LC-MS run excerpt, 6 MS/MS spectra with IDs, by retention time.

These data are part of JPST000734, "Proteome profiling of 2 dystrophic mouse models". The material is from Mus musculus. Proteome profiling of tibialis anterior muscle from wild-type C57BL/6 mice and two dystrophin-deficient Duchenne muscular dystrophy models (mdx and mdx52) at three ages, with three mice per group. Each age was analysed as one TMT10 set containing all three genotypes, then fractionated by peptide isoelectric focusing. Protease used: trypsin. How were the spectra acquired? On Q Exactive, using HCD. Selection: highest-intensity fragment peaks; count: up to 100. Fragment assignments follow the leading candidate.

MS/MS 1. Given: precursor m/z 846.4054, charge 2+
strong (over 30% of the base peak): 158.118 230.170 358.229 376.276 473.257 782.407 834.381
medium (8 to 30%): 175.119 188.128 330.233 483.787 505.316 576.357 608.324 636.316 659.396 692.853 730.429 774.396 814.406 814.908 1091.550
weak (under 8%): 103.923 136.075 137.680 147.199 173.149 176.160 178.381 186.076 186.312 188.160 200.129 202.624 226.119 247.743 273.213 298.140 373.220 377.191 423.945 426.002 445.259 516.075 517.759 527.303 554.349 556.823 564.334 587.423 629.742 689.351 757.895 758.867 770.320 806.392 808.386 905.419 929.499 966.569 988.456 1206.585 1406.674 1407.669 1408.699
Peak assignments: 376.276: y1 +K[+229.1629] | 505.316: y2 +E | 576.357: y3 +A | 358.229: b1 +[+229.1629]-Q | 473.257: b2 +D | 636.316: b3 +Y | 659.396: y4-CH4SO | 730.429: y5-CH4SO | 834.381: b5-CH4SO | 905.419: b6-CH4SO | 330.233: a1 | 445.259: a2 | 608.324: a3 | 814.406: parent-CH4SO²⁺ | 136.075: immonium Y | 230.170: whole tag | 814.908: parent-CH4SO²⁺ isotope
Interpretation: [+229.1629]-QDYM[+15.9949]DAM[+15.9949]AEK[+229.1629]
Certainty: very high
Elemental formula: C65[13C]8H116N14[15N]2O25S2 | Calculated mass: 1690.7948 Da | Explained intensity: 50%

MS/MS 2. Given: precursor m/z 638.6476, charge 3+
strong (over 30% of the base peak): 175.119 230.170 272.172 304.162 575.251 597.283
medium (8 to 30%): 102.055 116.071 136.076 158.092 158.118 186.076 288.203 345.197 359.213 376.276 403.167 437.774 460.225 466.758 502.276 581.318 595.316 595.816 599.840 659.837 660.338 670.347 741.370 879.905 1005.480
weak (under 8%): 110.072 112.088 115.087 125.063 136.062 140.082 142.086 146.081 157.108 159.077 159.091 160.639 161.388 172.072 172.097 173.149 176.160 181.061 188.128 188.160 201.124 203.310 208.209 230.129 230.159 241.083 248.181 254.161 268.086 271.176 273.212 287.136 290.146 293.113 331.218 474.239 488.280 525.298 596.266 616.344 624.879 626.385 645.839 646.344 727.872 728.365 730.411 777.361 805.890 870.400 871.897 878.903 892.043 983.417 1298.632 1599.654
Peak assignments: 175.119: y1 +R | 304.162: y2 +E | 596.266: y4 +YE | 670.347: y8²⁺ | 345.197: b1 +[+229.1629]-D | 460.225: b2 +D | 575.251: b3 +D | 466.758: b4²⁺ +K[+229.1629] | 502.276: b5²⁺ +A | 595.316: b6²⁺ +W | 659.837: b7²⁺ +E | 741.370: b8²⁺ +Y | 805.890: b9²⁺ +E | 157.108: y1-H2O | 158.092: y1-NH3 | 287.136: y2-NH3 | 730.411: internal DK[+229.1629]AW | 102.055: immonium E | 112.088: immonium R-NH3 | 136.076: immonium Y | 159.091: immonium W | 230.170: whole tag | 595.816: b6²⁺ isotope | 660.338: b7²⁺ isotope
Interpretation: [+229.1629]-DDDK[+229.1629]AWEYEER
Certainty: very high
Elemental formula: C78[13C]8H126N18[15N]2O29 | Calculated mass: 1912.9209 Da | Explained intensity: 48%

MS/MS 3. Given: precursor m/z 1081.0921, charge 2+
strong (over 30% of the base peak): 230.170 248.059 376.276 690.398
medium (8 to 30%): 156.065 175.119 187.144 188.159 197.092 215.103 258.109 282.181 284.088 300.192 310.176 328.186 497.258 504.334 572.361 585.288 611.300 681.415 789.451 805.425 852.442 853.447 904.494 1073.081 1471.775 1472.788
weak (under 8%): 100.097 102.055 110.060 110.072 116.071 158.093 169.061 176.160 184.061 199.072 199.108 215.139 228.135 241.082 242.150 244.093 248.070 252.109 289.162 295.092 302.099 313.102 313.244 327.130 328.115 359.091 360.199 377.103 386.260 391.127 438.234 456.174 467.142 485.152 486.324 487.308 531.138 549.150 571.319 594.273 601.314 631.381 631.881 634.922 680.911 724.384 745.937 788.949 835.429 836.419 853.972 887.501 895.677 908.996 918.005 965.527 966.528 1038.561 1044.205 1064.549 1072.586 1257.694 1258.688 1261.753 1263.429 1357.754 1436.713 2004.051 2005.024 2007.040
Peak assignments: 376.276: y1 +K[+229.1629] | 504.334: y2 +Q | 690.398: y4 +GE | 805.425: y5 +D | 904.494: y6 +V | 1261.753: y7 +K[+229.1629] | 631.381: y7²⁺ | 680.911: y8²⁺ +V | 788.949: y10²⁺ +SE | 215.103: b2 +[+42.0106]-AT | 328.186: b3 +L | 585.288: b5 +QE | 1257.694: b9 | 1471.775: b11 +VD | 486.324: y2-H2O | 487.308: y2-NH3 | 908.996: y12-NH3²⁺ | 965.527: y13-NH3²⁺ | 197.092: b2-H2O | 310.176: b3-H2O | 438.234: b4-H2O | 300.192: a3 | 1072.586: parent-NH3²⁺ | 284.088: internal DGE-H2O | 302.099: internal DGE | 572.361: internal K[+229.1629]VD | 102.055: immonium E | 230.170: whole tag | 681.415: y8²⁺ isotope | 789.451: y10²⁺ isotope | 1258.688: b9 isotope | 1472.788: b11 isotope
Interpretation: [+42.0106]-ATLQESEVK[+229.1629]VDGEQK[+229.1629]
Certainty: very high
Elemental formula: C87[13C]8H159N21[15N]2O33 | Calculated mass: 2160.1680 Da | Explained intensity: 57%

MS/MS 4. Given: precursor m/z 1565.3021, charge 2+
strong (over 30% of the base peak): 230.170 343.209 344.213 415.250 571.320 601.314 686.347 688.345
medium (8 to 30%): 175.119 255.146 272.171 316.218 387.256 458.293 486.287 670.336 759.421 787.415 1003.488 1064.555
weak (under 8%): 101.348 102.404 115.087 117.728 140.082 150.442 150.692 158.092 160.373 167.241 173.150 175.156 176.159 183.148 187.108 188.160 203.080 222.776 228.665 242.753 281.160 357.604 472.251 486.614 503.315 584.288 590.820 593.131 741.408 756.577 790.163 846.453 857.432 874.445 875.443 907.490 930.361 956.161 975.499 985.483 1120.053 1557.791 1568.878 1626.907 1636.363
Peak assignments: 175.119: y1 +R | 272.171: y2 +P | 343.209: y3 +A | 472.251: y4 +E | 571.320: y5 +V | 686.347: y6 +D | 1568.878: y12 | 907.490: y15²⁺ +STG | 344.213: b1 +[+229.1629]-N | 415.250: b2 +A | 486.287: b3 +A | 601.314: b4 +D | 688.345: b5 +S | 787.415: b6 +V | 874.445: b7 +S | 1003.488: b8 +E | 158.092: y1-NH3 | 255.146: y2-NH3 | 584.288: b4-NH3 | 670.336: b5-H2O | 985.483: b8-H2O | 316.218: a1 | 387.256: a2 | 458.293: a3 | 759.421: a6 | 846.453: a7 | 975.499: a8 | 187.108: internal SV | 230.170: whole tag | 875.443: b7 isotope
Interpretation: [+229.1629]-NAADSVSEPSESTGPITVK[+229.1629]DDVEAPR
Certainty: very high
Elemental formula: C126[13C]8H219N33[15N]2O50 | Calculated mass: 3128.5879 Da | Explained intensity: 85%

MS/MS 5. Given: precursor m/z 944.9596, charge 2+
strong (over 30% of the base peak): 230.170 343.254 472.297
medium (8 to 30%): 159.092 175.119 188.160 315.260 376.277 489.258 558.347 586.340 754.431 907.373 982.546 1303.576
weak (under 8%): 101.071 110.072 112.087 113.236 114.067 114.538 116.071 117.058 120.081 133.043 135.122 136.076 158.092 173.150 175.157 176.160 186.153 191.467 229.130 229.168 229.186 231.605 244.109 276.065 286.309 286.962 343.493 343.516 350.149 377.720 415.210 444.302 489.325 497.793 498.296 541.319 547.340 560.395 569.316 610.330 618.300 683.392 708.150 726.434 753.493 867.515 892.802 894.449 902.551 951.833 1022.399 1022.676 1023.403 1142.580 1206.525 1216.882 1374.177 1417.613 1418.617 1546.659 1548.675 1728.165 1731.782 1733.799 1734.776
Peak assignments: 175.119: y1 +R | 489.258: y4 +GWA | 618.300: y5 +E | 907.373: y7 +C[+57.0215]E | 1022.399: y8 +D | 1206.525: y10 +AL | 1303.576: y11 +P | 1417.613: y12 +N | 1546.659: y13 +E | 343.254: b1 +[+229.1629]-I | 472.297: b2 +E | 586.340: b3 +N | 683.392: b4 +P | 754.431: b5 +A | 867.515: b6 +L | 982.546: b7 +D | 1142.580: b8 +C[+57.0215] | 158.092: y1-NH3 | 229.130: y2-NH3 | 415.210: y3-NH3 | 569.316: b3-NH3 | 315.260: a1 | 444.302: a2 | 558.347: a3 | 726.434: a5 | 244.109: internal GW | 276.065: internal DC[+57.0215] | 112.087: immonium R-NH3 | 133.043: immonium C(cam) | 159.092: immonium W | 230.170: whole tag | 1023.403: y8 isotope | 1418.617: y12 isotope
Interpretation: [+229.1629]-IENPALDC[+57.0215]EEGWAR
Certainty: very high
Elemental formula: C78[13C]4H126N21[15N]O27S | Calculated mass: 1887.8988 Da | Explained intensity: 80%

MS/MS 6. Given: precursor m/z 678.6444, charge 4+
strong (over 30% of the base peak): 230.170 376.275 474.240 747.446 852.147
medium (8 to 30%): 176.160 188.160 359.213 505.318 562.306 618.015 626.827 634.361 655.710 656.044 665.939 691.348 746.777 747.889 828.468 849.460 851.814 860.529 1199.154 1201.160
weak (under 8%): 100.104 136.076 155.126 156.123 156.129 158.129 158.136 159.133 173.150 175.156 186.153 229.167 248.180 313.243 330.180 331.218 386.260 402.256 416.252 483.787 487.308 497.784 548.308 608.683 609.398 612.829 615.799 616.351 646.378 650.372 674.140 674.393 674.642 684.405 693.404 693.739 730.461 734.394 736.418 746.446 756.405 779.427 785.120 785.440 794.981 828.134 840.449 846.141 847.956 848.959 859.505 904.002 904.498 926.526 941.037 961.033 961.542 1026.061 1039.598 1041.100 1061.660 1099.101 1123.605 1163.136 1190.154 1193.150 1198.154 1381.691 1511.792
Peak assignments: 376.275: y1 +K[+229.1629] | 505.318: y2 +E | 634.361: y3 +E | 747.446: y4 +L | 860.529: y5 +L | 609.398: y6²⁺ +K[+229.1629] | 665.939: y7²⁺ +I | 730.461: y8²⁺ +E | 487.308: y8³⁺ | 794.981: y9²⁺ +E | 859.505: y10²⁺ +E | 941.037: y11²⁺ +Y | 746.777: y12³⁺ +K[+229.1629] | 785.120: y13³⁺ +D | 359.213: b1 +[+229.1629]-E | 474.240: b2 +D | 416.252: b3²⁺ +K[+229.1629] | 497.784: b4²⁺ +Y | 1123.605: b5 +E | 562.306: b5²⁺ | 626.827: b6²⁺ +E | 1381.691: b7 +E | 691.348: b7²⁺ | 747.889: b8²⁺ +I | 926.526: b9²⁺ +K[+229.1629] | 618.015: b9³⁺ | 655.710: b10³⁺ +L | 1039.598: b11²⁺ +L | 693.404: b11³⁺ | 736.418: b12³⁺ +E | 779.427: b13³⁺ +E | 616.351: y3-H2O | 331.218: a1 | 674.140: parent-H2O⁴⁺ | 674.393: parent-NH3⁴⁺ | 650.372: internal K[+229.1629]YE | 136.076: immonium Y | 230.170: whole tag | 656.044: b10³⁺ isotope | 674.642: parent-NH3⁴⁺ isotope | 693.739: b11³⁺ isotope
Interpretation: [+229.1629]-EDK[+229.1629]YEEEIK[+229.1629]LLEEK[+229.1629]
Certainty: very high
Elemental formula: C111[13C]16H207N21[15N]4O38 | Calculated mass: 2710.5452 Da | Explained intensity: 64%